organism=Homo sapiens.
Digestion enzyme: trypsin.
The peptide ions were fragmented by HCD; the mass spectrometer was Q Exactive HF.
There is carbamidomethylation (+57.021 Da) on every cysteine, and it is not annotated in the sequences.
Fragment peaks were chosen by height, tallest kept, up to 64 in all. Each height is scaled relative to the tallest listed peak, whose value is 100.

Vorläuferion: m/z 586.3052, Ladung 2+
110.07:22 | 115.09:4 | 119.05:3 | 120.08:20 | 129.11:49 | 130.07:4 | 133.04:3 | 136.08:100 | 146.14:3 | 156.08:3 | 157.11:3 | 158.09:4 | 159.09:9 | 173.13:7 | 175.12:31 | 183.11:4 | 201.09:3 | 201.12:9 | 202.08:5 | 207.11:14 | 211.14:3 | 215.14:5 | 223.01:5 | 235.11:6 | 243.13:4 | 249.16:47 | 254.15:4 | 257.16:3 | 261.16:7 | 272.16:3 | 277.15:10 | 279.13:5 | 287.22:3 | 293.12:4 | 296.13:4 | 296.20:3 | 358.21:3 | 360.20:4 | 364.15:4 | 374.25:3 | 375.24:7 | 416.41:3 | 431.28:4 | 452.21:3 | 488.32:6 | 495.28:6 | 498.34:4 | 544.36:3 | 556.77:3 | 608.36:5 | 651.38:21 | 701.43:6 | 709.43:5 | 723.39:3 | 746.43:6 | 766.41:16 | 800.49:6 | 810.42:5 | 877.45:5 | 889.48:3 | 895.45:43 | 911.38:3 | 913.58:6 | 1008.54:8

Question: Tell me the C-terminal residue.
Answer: The residue is arginine (R).

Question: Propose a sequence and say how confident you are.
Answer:
1. YLEDYLTVR (0.99)

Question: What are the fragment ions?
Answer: 136.08 is Y immonium, 157.11 is y1-H2O, 158.09 is y1-NH3, 173.13 is int TV-CO, 175.12 is y1, 183.11 is int TV-H2O, 201.12 is int TV, 215.14 is int LT, 243.13 is int LE, 249.16 is a2, 257.16 is y2-NH3, 277.15 is b2, 358.21 is y3-NH3, 375.24 is y3, 488.32 is y4, 651.38 is y5, 766.41 is y6, 877.45 is y7-H2O, 895.45 is y7, 1008.54 is y8